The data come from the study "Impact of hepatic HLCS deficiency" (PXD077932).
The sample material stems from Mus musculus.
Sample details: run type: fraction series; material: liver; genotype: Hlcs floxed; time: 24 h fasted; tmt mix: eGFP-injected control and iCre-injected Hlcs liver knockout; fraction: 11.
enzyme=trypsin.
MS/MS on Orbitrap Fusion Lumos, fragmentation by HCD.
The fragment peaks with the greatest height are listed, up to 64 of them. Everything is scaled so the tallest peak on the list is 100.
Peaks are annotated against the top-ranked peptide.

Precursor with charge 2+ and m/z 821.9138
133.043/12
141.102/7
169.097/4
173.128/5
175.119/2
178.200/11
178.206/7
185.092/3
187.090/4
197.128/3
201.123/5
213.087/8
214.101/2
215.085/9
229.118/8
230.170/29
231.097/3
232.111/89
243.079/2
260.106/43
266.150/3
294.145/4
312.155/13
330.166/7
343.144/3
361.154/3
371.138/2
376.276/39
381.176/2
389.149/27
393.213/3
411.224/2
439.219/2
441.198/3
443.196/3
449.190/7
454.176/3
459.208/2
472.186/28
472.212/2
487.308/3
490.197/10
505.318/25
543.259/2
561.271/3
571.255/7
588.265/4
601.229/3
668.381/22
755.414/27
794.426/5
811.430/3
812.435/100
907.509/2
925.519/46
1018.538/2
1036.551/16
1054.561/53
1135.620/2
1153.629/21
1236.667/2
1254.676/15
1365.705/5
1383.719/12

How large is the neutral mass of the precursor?
1641.813 Da, obtained as 2 × (m/z − 1.00728).

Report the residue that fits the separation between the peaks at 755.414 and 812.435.
Between the peaks lies a gap of 57.021, matching glycine (G), for which the residue mass is 57.021.

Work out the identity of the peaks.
{"y1": 376.276, "y2": 505.318, "y3": 668.381, "y4": 755.414, "y5": 812.435, "y6": 925.519, "y7": 1054.561, "y8": 1153.629, "y9": 1254.676, "y10": 1383.719, "b2": 260.106, "b3": 389.149, "b4": 490.197, "y2-H2O": 487.308, "y5-H2O": 794.426, "y6-H2O": 907.509, "y7-H2O": 1036.551, "y8-H2O": 1135.620, "y9-H2O": 1236.667, "y10-H2O": 1365.705, "b3-H2O": 371.138, "b4-H2O": 472.186, "b5-H2O": 571.255, "a1": 133.043, "a2": 232.111, "a3": 361.154, "int(TV-CO)": 173.128, "int(TV)": 201.123, "int(ET-H2O)": 213.087, "int(VE)": 229.118, "int(ET)": 231.097, "int(VET-H2O)": 312.155, "int(VET)": 330.166, "int(ETVE)": 459.208, "tag ion": 230.170}

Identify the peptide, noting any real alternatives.
- C[Carbamidomethyl]VETVELGSYEK[TMT6plex] (99%)

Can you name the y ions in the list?
y1, y2, y3, y4, y5, y6, y7, y8, y9 and y10.